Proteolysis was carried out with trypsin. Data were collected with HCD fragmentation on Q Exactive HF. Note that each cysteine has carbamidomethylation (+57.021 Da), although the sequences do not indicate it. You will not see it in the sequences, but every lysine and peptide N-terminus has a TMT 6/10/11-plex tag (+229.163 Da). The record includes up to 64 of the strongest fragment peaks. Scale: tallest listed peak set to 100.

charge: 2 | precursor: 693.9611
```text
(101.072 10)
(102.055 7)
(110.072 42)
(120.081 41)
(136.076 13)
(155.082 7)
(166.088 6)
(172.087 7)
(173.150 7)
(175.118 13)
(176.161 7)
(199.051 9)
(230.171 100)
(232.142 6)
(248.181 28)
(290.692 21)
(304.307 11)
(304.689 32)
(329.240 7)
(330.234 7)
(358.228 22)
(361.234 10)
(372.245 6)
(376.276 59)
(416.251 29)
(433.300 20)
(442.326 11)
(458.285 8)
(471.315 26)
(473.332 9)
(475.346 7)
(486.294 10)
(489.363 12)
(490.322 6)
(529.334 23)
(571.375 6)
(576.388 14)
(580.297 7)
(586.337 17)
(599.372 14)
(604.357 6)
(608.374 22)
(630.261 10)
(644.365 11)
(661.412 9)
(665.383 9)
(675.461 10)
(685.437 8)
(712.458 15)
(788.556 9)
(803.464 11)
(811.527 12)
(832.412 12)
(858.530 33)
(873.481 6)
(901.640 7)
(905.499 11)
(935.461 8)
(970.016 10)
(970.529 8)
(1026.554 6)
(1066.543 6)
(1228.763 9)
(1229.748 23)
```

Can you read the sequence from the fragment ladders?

From precursor m/z 693.9611 and charge 2+, the neutral mass comes to 1385.908 Da.

Reading the y ions from the C-terminus, with water plus a proton (19.018) as the start:
y1 376.276: +357.258 = K(+229.16)
y2 489.363: +113.087 = L/I
y3 576.388: +87.025 = S
y4 675.461: +99.073 = V
y5 788.556: +113.095 = L/I
y6 901.640: +113.084 = L/I
Mass difference, last y ion to MH+: 485.27 = perhaps Q + Q, after taking off the terminal +229.16

For the b series, read from the N-terminus and start from a proton (1.007):
b1 358.228: +357.221 = Q with the terminal +229.16
b2 486.294: +128.066 = Q
b3 599.372: +113.078 = L/I
b4 712.458: +113.086 = L/I
b5 811.527: +99.069 = V
Spacing between the final b ion and MH+ minus water: 557.38 = a gap, left open

The matched peptide is QQLLVSLK, calculated mass 1385.901 Da. Telling L from I takes more than these masses.

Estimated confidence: 0.99
Assigned peaks: 101.07: imm Q, 230.17: whole tag, 330.23: a1, 358.23: b1, 376.28: y1, 458.29: a2, 486.29: b2, 489.36: y2, 571.38: a3, 576.39: y3, 599.37: b3, 675.46: y4, 685.44: p-NH3 2+, 712.46: b4, 788.56: y5, 811.53: b5, 901.64: y6